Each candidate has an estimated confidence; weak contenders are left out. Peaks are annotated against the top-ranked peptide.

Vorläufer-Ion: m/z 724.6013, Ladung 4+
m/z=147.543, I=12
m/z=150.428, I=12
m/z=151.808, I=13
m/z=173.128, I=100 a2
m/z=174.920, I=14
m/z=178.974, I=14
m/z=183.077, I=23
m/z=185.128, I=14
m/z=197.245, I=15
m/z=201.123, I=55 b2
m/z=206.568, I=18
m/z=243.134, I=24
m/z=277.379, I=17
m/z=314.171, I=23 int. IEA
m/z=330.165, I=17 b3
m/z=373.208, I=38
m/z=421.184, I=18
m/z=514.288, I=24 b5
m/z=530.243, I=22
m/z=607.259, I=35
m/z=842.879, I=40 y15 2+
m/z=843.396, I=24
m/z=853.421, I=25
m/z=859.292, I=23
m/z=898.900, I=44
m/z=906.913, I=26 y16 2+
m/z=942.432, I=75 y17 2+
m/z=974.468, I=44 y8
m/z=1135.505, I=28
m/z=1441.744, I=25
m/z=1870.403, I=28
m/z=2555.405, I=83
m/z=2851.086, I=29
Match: SIEALLEAGQAQDTQASHAEANQQQTR - 90%
Modified residues: none
Formula: C117H191N39O47
Calculated monoisotopic mass: 2894.3755 Da
Bond coverage: 7 of 26
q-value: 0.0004
Measured neutral mass: 2894.376 Da
Residues whose order the peaks leave open: S1-I2, A4-L5, L6-Q10, D13-A19, E20-R27

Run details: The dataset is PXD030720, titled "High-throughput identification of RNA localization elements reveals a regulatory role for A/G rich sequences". The analysed material came from Mus musculus. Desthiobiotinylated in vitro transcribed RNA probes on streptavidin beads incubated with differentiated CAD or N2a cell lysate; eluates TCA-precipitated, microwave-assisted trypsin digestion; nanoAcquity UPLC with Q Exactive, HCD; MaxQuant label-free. Sample conditions: material: RNA pull-down eluate from differentiated neuronal cell lysate; extract: desthiobiotinylated RNA affinity purification. Peptides were generated by digestion with trypsin. Tandem mass spectra were obtained on Q Exactive HF. Multiply charged fragments may be listed at their singly charged m/z, since the data were charge-deconvoluted.